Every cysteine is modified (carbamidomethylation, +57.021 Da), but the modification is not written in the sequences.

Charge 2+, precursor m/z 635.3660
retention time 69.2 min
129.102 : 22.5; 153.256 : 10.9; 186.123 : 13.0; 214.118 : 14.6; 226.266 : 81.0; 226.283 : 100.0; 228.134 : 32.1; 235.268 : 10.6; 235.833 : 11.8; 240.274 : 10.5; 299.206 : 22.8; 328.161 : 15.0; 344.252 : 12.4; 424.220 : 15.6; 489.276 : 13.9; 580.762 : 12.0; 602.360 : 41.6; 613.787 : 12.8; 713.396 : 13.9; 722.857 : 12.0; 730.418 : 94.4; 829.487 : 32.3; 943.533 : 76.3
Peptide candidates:
#1 LGGVNVQLSGGLR (prob. 99%)
Theoretical neutral mass: 1268.7201 Da
Error: -2.1 ppm
Matched intensity: 53%
Backbone bonds with an ion: 6 of 12
Order not shown by the fragments: L1-G3, S9-R13
Matched peaks: [(730.418, "y7"), (943.533, "y9"), (602.360, "y6"), (829.487, "y8"), (228.134, "b3"), (424.220, "b5-NH3"), (328.161, "int(GGVN)"), (214.118, "int(VN)"), (489.276, "y5"), (713.396, "y7-NH3"), (186.123, "int(VN-CO)")]

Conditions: The study covers Synechocystis sp. PCC 6803 and Chlamydomonas reinhardtii. Sample details: extract: co-immunoprecipitation eluate, in-gel trypsin digest. Protease for the digest: trypsin. Peptides were fragmented with HCD.